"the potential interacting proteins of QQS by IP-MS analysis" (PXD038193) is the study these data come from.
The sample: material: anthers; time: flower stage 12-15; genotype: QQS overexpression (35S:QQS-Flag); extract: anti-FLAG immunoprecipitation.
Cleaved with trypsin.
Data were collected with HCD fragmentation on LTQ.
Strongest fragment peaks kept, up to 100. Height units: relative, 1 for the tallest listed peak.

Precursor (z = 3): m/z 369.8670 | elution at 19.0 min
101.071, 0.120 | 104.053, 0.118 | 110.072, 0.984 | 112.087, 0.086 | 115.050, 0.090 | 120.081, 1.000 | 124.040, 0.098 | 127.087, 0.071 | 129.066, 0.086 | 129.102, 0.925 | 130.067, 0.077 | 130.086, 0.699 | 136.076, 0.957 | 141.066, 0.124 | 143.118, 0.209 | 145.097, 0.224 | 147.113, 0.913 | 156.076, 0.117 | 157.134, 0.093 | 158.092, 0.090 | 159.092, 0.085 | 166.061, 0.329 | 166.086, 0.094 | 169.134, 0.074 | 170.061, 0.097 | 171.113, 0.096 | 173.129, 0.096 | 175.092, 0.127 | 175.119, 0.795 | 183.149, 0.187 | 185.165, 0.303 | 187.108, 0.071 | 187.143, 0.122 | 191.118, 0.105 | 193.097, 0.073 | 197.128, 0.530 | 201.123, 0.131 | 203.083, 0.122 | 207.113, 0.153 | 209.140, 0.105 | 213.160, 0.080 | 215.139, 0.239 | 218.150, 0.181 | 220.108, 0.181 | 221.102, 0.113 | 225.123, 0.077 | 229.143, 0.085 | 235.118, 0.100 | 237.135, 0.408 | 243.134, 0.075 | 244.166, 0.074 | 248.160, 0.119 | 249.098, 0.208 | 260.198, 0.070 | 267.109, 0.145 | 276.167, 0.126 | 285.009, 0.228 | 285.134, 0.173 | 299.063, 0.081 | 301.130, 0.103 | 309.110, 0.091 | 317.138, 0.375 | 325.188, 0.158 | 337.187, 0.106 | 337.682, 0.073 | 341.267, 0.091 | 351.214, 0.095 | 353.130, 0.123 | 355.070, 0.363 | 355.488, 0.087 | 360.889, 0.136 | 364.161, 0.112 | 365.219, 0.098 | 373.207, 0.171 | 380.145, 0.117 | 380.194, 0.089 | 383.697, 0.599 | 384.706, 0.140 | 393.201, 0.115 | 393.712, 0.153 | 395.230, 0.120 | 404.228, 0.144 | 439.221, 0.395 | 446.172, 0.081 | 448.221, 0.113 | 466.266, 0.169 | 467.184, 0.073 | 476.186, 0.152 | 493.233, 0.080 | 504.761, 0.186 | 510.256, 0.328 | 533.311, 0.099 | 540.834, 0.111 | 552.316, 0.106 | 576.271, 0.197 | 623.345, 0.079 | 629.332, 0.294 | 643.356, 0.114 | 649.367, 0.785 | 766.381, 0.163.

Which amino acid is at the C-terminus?
Lysine, i.e. K.

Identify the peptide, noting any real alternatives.
* VLEHYTFAK [99%]

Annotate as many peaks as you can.
147.113 is y1, 218.150 is y2, 365.219 is y3, 466.266 is y4, 629.332 is y5, 766.381 is y6, 383.697 is y6^2, 448.221 is y7^2, 504.761 is y8^2, 213.160 is b2, 129.102 is y1-H2O, 130.086 is y1-NH3, 201.123 is y2-NH3, 225.123 is y4-NH3^2, 185.165 is a2, 380.194 is internal LEH, 110.072 is imm(H), 120.081 is imm(F), 136.076 is imm(Y)